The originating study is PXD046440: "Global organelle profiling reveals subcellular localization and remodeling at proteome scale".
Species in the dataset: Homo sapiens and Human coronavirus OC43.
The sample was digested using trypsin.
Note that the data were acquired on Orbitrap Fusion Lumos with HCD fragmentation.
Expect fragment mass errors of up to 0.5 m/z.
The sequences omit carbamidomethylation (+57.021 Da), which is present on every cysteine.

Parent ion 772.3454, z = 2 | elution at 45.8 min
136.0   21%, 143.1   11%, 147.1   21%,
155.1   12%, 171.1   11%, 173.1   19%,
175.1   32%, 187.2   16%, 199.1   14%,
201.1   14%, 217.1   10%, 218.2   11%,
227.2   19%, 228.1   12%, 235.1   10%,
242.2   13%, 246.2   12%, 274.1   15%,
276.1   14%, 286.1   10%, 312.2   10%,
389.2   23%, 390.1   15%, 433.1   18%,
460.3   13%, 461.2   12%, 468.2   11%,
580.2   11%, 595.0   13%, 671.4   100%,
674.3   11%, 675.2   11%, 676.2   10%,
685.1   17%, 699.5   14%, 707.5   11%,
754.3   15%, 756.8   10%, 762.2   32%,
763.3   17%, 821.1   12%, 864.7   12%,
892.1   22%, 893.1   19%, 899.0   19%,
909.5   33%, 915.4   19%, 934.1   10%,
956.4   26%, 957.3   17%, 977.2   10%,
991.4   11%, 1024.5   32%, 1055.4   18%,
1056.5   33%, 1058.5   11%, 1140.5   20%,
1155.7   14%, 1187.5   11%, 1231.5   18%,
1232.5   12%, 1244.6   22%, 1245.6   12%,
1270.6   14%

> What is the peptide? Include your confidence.
DSPGYDFSCLVQR - 99%

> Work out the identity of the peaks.
136.0 imm. Y
175.1 y1 or a2
286.1 y2-NH3
671.4 y11^2
675.2 y5
754.3 a7
762.2 y6
909.5 y7
1024.5 y8
1187.5 y9
1244.6 y10
1245.6 y10+i

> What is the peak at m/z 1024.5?
The peak at m/z 1024.5 is the ion y8, which here means the last 8 residues (DFSCLVQR), charge 1+.